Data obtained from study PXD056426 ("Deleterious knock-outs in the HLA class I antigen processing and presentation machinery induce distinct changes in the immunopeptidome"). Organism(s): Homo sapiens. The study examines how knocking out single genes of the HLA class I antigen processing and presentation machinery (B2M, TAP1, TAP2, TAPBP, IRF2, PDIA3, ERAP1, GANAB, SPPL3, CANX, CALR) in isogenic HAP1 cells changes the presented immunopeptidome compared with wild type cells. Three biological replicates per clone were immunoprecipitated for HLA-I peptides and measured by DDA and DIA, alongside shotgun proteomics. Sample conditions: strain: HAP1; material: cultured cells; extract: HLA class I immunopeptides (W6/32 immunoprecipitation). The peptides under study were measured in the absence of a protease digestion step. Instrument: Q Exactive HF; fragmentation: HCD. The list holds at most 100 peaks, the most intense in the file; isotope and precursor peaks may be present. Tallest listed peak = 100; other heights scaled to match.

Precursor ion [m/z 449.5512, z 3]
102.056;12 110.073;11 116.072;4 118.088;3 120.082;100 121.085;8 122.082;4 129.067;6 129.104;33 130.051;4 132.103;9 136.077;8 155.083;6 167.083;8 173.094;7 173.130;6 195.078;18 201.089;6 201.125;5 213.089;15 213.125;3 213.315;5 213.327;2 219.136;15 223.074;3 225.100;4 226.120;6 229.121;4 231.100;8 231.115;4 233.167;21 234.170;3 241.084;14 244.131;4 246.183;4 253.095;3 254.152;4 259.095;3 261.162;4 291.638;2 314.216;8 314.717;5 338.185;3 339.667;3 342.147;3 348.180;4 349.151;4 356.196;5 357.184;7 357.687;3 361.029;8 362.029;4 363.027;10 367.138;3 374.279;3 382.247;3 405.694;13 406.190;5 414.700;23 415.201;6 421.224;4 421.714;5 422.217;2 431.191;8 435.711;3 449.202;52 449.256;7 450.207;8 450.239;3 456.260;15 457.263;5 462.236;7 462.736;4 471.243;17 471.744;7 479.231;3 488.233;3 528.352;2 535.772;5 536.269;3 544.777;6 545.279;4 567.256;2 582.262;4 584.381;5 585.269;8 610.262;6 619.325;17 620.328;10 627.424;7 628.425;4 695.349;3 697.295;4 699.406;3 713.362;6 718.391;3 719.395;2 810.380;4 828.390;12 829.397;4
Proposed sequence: EEFLDKNDHSL
Confidence in the match: very high, 99%
Alternatives: none
Formula: C58H87N15O22
Share of listed intensity explained: 50%
Protein: Citron Rho-interacting kinase (CIT, O14578)
Position in protein: 1762-1772
Measured neutral mass: 1345.632 Da
Residues whose order the peaks leave open: N7-D8
Identified fragments: y1 = 132.103; y2 = 219.136; y3 = 356.196; y5 = 585.269; y6 = 713.362; y6++ = 357.184; y7 = 828.390; y7++ = 414.700; y8++ = 471.243; y9++ = 544.777; b2 = 259.095; y2-H2O = 201.125; y3-H2O = 338.185; y5-H2O = 567.256; y6-H2O = 695.349; y6-H2O++ = 348.180; y7-H2O = 810.380; y7-H2O++ = 405.694; y7-NH3++ = 406.190; y8-H2O++ = 462.236; y9-H2O++ = 535.772; b2-H2O = 241.084; a1 = 102.056; a2 = 231.100; internal HS = 225.100; internal LD = 229.121; internal FL-CO = 233.167; internal DK = 244.131; internal DH = 253.095; internal FL = 261.162; internal NDH = 367.138; imm. H = 110.073; imm. F = 120.082; imm. F isotope = 121.085; internal FL-CO isotope = 234.170; y6++ isotope = 357.687; y7++ isotope = 415.201; y8-H2O++ isotope = 462.736; y8++ isotope = 471.744; y9-H2O++ isotope = 536.269; y9++ isotope = 545.279; y7 isotope = 829.397